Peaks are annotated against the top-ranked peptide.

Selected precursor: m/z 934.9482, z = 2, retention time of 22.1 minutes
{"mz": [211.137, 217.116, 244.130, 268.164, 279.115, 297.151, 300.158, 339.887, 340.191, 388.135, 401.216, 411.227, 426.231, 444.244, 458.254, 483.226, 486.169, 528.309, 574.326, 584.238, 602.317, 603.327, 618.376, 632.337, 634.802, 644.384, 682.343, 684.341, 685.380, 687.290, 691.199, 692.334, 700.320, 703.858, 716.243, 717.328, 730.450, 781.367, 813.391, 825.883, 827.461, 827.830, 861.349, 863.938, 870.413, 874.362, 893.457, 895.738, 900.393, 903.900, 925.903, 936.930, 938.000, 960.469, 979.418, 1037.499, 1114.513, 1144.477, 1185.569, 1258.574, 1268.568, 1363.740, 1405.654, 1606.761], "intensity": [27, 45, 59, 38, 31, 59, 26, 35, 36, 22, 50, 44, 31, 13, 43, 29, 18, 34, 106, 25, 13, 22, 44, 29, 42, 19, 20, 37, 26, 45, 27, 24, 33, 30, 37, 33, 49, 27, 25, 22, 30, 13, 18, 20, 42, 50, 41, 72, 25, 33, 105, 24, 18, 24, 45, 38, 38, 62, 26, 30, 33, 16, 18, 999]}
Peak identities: 401.22 (y_3) | 574.33 (a_5) | 602.32 (b_5) | 684.34 (y_5) | 870.41 (y_7) | 1114.51 (b_9) | 1185.57 (b_10) | 1606.76 (y_13)
Likeliest peptide: YVPLEPNWDAPWPER
Posterior probability: 90%
Mods: none | Precursor mass error: -4.0 ppm | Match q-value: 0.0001 | Protein's organism: Akkermansia muciniphila

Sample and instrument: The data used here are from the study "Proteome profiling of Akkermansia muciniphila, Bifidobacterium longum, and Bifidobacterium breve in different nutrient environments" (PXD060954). The sample comes from Akkermansia muciniphila ATCC BAA-835. Recorded for this sample: strain: ATCC BAA-835; treatment: monoculture; medium: BHI base medium; material: cell pellet; time: 24 h. The proteins had been digested by trypsin. Instrument = timsTOF Pro.